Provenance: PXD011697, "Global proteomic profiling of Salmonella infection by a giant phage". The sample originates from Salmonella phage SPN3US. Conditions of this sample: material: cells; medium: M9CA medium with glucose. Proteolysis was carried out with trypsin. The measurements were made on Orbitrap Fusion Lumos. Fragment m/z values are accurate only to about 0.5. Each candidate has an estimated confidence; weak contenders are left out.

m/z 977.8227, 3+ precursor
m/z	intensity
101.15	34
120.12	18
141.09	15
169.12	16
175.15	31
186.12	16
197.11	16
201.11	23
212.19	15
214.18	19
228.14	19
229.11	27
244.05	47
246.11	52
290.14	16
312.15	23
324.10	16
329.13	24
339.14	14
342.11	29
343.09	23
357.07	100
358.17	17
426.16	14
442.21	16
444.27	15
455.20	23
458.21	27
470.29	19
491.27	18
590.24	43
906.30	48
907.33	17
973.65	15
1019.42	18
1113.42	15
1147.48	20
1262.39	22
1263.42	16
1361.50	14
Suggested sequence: IDQLSSDVQTLNAK(+57.02)VDQLSNDVNAMR, probability 0.35; something unlisted, probability 0.65
Neutral mass: 2930.446 Da
Ion assignments:
- 175.15: y1
- 201.11: a2
- 229.11: b2
- 246.11: y4++
- 329.13: a3
- 339.14: b3-H2O
- 357.07: b3
- 358.17: b3 isotope
- 442.21: a4
- 470.29: b4
- 491.27: y4
- 590.24: y5
- 906.30: y8
- 907.33: y8 isotope
- 973.65: y17++
- 1019.42: y9
- 1147.48: y10
- 1262.39: y11
- 1263.42: y11 isotope
- 1361.50: y12